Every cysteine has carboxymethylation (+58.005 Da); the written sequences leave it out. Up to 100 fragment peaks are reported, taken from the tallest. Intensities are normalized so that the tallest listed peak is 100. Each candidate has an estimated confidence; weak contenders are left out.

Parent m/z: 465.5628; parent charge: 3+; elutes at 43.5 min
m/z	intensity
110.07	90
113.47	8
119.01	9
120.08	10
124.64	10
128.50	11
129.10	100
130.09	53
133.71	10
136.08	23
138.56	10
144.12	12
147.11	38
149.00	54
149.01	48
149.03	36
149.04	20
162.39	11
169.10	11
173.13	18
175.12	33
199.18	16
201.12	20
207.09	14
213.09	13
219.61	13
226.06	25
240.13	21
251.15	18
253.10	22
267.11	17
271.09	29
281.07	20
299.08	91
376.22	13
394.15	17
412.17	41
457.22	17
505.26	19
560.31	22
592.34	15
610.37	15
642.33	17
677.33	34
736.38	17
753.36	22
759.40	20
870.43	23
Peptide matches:
#1 CHLLVEHETQK: 99%
Mods: only the fixed ones | Elemental formula: C59H95N17O20S | Mass error: +0.4 ppm | Explained intensity: 45% | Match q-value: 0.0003
Annotated peaks: {"147.11": "y1", "376.22": "y3", "505.26": "y4", "870.43": "y7", "299.08": "b2", "412.17": "b3", "753.36": "b6", "129.10": "y1-H2O", "130.09": "y1-NH3", "281.07": "b2-H2O", "394.15": "b3-H2O", "271.09": "a2", "110.07": "imm(H)"}

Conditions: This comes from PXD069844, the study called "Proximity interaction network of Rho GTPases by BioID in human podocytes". The origin of the sample is Homo sapiens. The sample: material: immortalized podocytes, streptavidin pulldown. Peptides were produced with trypsin as the protease. Note that the instrument was Orbitrap Fusion.